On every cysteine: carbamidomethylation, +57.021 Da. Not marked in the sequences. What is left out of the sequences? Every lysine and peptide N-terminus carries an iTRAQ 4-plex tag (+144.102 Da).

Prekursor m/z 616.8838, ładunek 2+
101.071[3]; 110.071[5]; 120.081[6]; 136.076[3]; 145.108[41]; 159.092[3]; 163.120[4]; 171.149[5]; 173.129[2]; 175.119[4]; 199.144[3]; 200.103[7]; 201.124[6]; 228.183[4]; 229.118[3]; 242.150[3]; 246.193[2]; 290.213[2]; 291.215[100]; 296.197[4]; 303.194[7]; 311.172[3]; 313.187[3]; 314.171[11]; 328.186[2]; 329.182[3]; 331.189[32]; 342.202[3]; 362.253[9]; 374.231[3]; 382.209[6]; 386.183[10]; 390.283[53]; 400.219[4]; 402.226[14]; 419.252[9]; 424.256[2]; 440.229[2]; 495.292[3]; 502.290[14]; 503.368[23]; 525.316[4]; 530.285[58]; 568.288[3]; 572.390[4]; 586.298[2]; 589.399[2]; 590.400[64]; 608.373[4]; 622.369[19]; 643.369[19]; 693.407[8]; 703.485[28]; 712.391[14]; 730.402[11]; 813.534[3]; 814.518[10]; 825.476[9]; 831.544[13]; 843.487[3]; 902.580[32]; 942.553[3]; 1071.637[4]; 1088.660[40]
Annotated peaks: 291.215 (y1); 390.283 (y2); 503.368 (y3); 590.400 (y4); 703.485 (y5); 831.544 (y6); 902.580 (y7); 331.189 (b1); 402.226 (b2); 530.285 (b3); 643.369 (b4); 730.402 (b5); 843.487 (b6); 942.553 (b7); 572.390 (y4-H2O); 813.534 (y6-H2O); 814.518 (y6-NH3); 712.391 (b5-H2O); 825.476 (b6-H2O); 303.194 (a1); 374.231 (a2); 502.290 (a3); 608.373 (p-NH3++); 173.129 (int. IS-CO); 200.103 (int. AQ); 201.124 (int. IS); 242.150 (int. QI); 311.172 (int. QIS-H2O); 313.187 (int. AQI); 329.182 (int. QIS); 400.219 (int. AQIS); 101.071 (Imm-Q); 159.092 (Imm-W); 145.108 (tag ion)
Suggested sequence: WAQISLVK
Confidence: 0.99
Lower-ranked matches: none in contention
Theoretical neutral mass: 1231.7532 Da; Precursor mass error: -0.1 ppm; Bond coverage: 7 of 7; Protein match: Lysosomal alpha-mannosidase (Man2b1, O09159); Species: Mus musculus; Neutral mass: 1231.753 Da; Order not fixed by the main ion series: none

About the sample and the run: The sample analysed here came from Mus musculus. The sample: material: sperm; itraq mix: Cmtm4 knockout and wild type. Digest: trypsin. The peptides were measured on Q Exactive.